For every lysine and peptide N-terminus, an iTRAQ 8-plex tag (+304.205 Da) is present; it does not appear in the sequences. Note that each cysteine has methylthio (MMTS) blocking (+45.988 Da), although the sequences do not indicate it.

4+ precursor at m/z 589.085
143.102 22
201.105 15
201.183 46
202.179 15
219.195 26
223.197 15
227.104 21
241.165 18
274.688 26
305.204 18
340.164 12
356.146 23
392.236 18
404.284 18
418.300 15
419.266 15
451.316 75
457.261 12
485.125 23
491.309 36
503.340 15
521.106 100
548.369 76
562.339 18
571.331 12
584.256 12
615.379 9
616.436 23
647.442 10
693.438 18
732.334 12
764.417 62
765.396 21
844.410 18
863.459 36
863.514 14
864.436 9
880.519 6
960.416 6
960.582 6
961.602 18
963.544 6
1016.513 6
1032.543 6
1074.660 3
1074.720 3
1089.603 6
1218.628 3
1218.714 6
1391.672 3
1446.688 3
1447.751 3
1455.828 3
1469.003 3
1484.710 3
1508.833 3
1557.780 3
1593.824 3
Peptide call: SVASDVPEELDFLVPK (0.99)
Mods: only the fixed ones
Molecular formula: C93[13C]14H173N23[15N]2O33
Monoisotopic mass: 2352.3038 Da
Explained intensity: 34%
Cleavages seen: 8 of 15
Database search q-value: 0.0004
From protein: Zinc finger protein 638 (ZNF638, Q14966)
Taxon: Homo sapiens
Neutral mass: 2352.311 Da
Order taken from the database: S1-V2, S4-D5, V6-E9, L10-F12
Annotated peaks:
* 274.69 = y2²⁺
* 356.15 = internal PEE
* 451.32 = y1
* 491.31 = b2
* 548.37 = y2
* 562.34 = b3
* 584.26 = internal PEELD
* 647.44 = y3
* 764.42 = b5
* 1218.63 = b9
* 1593.82 = b12

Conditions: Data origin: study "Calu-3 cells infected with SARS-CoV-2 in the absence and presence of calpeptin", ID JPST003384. Sample species: Homo sapiens. Conditions of this sample: strain: Calu-3; material: cells. Digest: trypsin. Instrument of acquisition: TripleTOF 5600.